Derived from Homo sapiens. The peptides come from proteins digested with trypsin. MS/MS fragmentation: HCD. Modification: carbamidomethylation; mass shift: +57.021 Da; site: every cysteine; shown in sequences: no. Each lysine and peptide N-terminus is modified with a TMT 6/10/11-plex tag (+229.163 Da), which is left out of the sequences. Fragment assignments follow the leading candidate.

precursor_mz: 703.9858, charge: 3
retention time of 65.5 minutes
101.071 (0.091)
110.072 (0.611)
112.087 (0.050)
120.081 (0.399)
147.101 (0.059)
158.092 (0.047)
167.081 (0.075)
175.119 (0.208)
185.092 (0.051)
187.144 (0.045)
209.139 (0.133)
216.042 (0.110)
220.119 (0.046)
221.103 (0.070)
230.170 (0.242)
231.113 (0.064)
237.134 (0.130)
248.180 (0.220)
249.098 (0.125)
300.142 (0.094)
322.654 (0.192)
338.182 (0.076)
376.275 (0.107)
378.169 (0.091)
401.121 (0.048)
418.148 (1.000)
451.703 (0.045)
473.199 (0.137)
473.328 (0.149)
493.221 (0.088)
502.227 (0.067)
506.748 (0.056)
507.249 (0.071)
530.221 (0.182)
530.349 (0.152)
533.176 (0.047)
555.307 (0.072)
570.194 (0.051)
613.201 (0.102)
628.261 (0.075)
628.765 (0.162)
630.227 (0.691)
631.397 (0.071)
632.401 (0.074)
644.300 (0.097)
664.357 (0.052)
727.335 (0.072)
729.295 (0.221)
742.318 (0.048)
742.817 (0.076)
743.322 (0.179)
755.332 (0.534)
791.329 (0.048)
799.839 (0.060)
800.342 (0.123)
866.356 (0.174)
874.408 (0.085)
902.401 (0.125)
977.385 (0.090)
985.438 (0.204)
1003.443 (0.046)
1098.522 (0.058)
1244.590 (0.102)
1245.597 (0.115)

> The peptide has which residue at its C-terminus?
R, that is, arginine.

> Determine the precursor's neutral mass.
Using (m/z − 1.00728) × 3, the mass is 2108.936 Da.

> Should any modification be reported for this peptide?
Yes, it bears phosphorylation on Y1 and phosphorylation on Y13.

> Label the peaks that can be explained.
y1 +R (175.119); y2 +Y[+79.9663] (418.148); y3 +D (533.176); y4 +P (630.227); y5 +V (729.295); y6 +H (866.356); b1 +Y[+79.9663] (473.199); b2 +G (530.221); b4 +PQ (755.332); b5 +F (902.401); b6 +T (1003.443); b8 +LQ (1244.590); y1-NH3 (158.092); y2-NH3 (401.121); y4-NH3 (613.201); y7-NH3 (977.385); b6-H2O (985.438); b7-H2O (1098.522); a2 (502.227); a4 (727.335); a5 (874.408); HV-CO internal (209.139); HV internal (237.134); imm Q (101.071); imm H (110.072); imm R-NH3 (112.087); imm F (120.081); imm Y(ph) (216.042); cleaved tag (230.170); b8 M+1 (1245.597)

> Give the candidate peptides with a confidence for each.
1) Y[+79.9663]GPQFTLQHVPDY[+79.9663]R, probability 0.99

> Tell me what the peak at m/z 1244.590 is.
That peak, m/z 1244.590, is b8: the first 8 residues (YGPQFTLQ), charge 1+.

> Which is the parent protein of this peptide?
Protocadherin gamma-A1 (PCDHGA1, Q9Y5H4), residues 878 to 891 (not unique: other genes encoding it, 21).

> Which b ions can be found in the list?
b1, b2, b4, b5, b6 and b8.

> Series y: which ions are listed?
y1, y2, y3, y4, y5 and y6.